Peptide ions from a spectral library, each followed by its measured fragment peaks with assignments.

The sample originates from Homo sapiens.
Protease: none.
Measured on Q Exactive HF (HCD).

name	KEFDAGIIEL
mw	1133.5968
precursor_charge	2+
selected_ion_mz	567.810
Mass	norm. int.	label
84.045	0.09	immonium E-H2O
84.082	0.13	immonium K-NH3
86.097	1.00	immonium L/I
89.061	0.03
102.056	0.19	immonium E
110.072	0.03
120.081	0.09	immonium F
129.103	0.10
132.103	0.35	y_1
136.076	0.05
171.114	0.02	GI internal
173.129	0.04
184.074	0.04
197.129	0.18
199.181	0.03
212.750	0.14
215.140	0.10
225.125	0.03
240.135	0.02	b_2-H2O
242.151	0.02	AGI internal
243.135	0.74	y_2-H2O
261.146	0.04	y_2
269.137	0.03
302.101	0.02
334.223	0.05
357.178	0.03	DAGI internal
391.161	0.02	FDAG internal
405.218	0.03	b_3
504.249	0.04
520.204	0.03
520.243	0.04	b_4
591.280	0.02	b_5
633.287	0.02
648.302	0.13	b_6
733.391	0.06	a_7
743.375	0.03	b_7-H2O
761.386	0.35	b_7
846.474	0.04	a_8
874.469	0.09	b_8
1003.515	0.05	b_9
Match confidence: 0.99

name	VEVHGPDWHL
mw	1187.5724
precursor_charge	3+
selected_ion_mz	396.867
Mass	norm. int.	label
84.082	0.16
86.097	0.71	immonium L/I
102.056	0.15	immonium E
110.072	1.00	immonium H
120.081	0.15
123.118	0.10
129.103	0.15
132.102	0.14	y_1
141.066	0.09
159.077	0.11
166.062	0.13
187.072	0.08
195.088	0.10	HG internal
201.124	0.42	a_2
214.029	0.14
220.109	0.08
228.078	0.10
229.119	0.13	b_2
237.136	0.25	VH internal
255.146	0.09
256.091	0.13
269.162	0.31	y_2
282.616	0.17
310.630	0.10
318.135	0.19
324.147	0.14	WH internal
348.169	0.19	EVH-H2O internal
351.660	0.27
353.654	0.78
365.658	0.08
366.180	0.14	EVH internal
407.168	0.13	HGPD internal
431.206	0.39	y_7++
455.242	0.20	y_3
456.711	0.08
465.716	0.12
565.252	0.10
593.249	0.11
617.271	0.10
724.344	0.22	y_6
Match confidence: 0.99